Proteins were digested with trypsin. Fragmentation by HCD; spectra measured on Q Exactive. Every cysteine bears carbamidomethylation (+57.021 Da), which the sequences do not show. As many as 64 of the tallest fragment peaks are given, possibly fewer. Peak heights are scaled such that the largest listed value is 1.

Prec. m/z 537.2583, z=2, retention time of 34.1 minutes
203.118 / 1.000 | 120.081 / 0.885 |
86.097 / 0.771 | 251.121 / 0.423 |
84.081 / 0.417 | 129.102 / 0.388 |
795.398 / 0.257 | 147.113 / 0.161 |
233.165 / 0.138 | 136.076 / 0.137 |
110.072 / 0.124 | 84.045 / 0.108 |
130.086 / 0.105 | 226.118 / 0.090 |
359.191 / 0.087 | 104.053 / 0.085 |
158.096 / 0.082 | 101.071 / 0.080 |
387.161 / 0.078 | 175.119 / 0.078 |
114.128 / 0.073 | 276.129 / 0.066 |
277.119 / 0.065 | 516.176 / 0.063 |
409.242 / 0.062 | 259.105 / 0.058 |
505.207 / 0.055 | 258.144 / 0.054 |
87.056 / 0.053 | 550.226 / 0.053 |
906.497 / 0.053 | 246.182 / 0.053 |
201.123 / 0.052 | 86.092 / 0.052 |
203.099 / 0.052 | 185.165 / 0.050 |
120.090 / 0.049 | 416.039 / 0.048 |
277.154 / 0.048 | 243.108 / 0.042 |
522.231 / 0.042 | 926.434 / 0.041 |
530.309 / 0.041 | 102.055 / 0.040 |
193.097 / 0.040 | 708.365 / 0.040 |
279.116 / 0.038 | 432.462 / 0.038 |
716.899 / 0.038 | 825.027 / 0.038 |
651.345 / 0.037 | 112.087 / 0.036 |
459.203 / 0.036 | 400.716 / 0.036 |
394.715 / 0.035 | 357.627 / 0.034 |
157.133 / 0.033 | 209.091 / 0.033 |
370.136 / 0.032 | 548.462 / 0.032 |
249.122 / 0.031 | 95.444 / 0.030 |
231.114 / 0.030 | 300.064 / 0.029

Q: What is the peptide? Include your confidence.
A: {"FMSGNQYVK": "99%"}

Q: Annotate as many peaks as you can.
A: imm Q-NH3 (84.045), imm K-NH3 (84.081), imm N (87.056), imm Q (101.071), imm M (104.053), imm F (120.081), y1-H2O (129.102), y1-NH3 (130.086), imm Y (136.076), y1 (147.113), y2 (246.182), a2 (251.121), int SGN (259.105), b2 (279.116), int SGNQ (387.161), y3 (409.242), y5 (651.345), y6 (708.365), y7 (795.398), y8 (926.434)

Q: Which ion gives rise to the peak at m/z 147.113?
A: For m/z 147.113, the assignment is y1: the last residue (K), charge 1+.